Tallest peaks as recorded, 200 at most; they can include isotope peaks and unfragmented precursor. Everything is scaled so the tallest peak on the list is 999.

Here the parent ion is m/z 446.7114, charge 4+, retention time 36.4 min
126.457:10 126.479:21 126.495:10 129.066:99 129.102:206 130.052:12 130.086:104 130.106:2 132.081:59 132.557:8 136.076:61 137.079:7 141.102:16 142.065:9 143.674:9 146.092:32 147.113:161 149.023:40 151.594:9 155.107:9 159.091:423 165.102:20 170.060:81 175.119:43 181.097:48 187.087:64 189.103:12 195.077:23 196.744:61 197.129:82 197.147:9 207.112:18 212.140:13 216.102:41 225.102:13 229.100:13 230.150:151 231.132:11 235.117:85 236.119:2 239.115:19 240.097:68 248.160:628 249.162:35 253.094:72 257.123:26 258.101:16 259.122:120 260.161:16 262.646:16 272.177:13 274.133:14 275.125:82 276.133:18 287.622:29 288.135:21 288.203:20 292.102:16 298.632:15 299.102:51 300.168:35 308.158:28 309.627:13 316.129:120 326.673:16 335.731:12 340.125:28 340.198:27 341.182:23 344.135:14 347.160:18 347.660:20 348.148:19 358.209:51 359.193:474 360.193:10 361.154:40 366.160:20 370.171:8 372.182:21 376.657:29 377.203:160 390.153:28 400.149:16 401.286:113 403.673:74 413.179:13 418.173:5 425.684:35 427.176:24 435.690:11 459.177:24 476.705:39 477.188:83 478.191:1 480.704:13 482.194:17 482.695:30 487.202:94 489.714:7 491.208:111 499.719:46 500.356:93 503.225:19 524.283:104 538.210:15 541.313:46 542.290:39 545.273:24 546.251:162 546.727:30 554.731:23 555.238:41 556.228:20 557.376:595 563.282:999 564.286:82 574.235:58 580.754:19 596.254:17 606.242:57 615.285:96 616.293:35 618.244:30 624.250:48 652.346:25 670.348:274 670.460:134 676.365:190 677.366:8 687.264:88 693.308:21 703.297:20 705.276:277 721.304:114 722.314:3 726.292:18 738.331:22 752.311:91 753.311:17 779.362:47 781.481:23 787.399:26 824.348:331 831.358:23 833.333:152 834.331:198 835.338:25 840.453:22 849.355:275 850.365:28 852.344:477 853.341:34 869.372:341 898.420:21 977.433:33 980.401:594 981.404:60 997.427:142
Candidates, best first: {"MPHHDSFQQLWETK": "secure, 99%"}
Chemical formula: C80H114N22O23S | Monoisotopic mass: 1782.8148 Da | Intensity explained: 57% | Backbone bonds with an ion: 11 of 13 | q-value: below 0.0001 | Protein's organism: Sordaria macrospora | Order taken from the database: M1-P2, H4-D5
Peak identities: 129.102 (y1-H2O) | 130.086 (y1-NH3) | 130.106 (y1-H2O isotope) | 147.113 (y1) | 159.091 (imm(W)) | 189.103 (y3++) | 229.100 (b2) | 230.150 (y2-H2O) | 231.132 (y2-NH3) | 235.117 (int(PH)) | 236.119 (int(PH) isotope) | 248.160 (y2) | 249.162 (y2 isotope) | 253.094 (int(HD)) | 257.123 (int(QQ)) | 272.177 (int(LW-CO)) | 275.125 (int(HH)) | 276.133 (int(FQ)) | 288.135 (int(WE-CO)) | 300.168 (int(LW)) | 309.627 (b5++) | 316.129 (int(WE)) | 340.125 (int(HDS)) | 344.135 (b6-H2O++) | 348.148 (b3-H2O) | 359.193 (y3-H2O) | 360.193 (y3-H2O isotope) | 366.160 (b3) | 377.203 (y3) | 390.153 (int(HHD)) | 478.191 (int(DSFQ)) | 482.194 (b8-NH3++) | 487.202 (int(PHHD)) | 545.273 (y4-H2O) | 546.251 (y4-NH3) | 554.731 (b9++) | 563.282 (y4) | 564.286 (y4 isotope) | 574.235 (int(PHHDS)) | 618.244 (b5) | 676.365 (y5) | 677.366 (y5 isotope) | 687.264 (b6-H2O) | 705.276 (b6) | 721.304 (int(PHHDSF)) | 722.314 (int(PHHDSF) isotope) | 787.399 (y6-NH3) | 824.348 (a7) | 834.331 (b7-H2O) | 835.338 (b7-H2O isotope) | 852.344 (b7) | 853.341 (b7 isotope) | 980.401 (b8) | 981.404 (b8 isotope)
Another precursor seems to contribute: KGATPSQIGVILR [z=3] - 175.119 (y1) | 288.203 (y2) | 358.209 (b4) | 401.286 (y3) | 500.356 (y4) | 542.290 (b6) | 557.376 (y5) | 670.348 (b7) | 670.460 (y6) | 840.453 (b9)

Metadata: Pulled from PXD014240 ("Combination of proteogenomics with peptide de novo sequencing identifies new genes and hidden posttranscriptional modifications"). The sample was taken from Sordaria macrospora. The sample: strain: R19027 (wild type); genotype: wild type; genome: PRJNA391581; material: mycelium; time: 7 days; medium: BMM liquid medium; method: trypsin digestion, pH 8. The sample was digested using trypsin.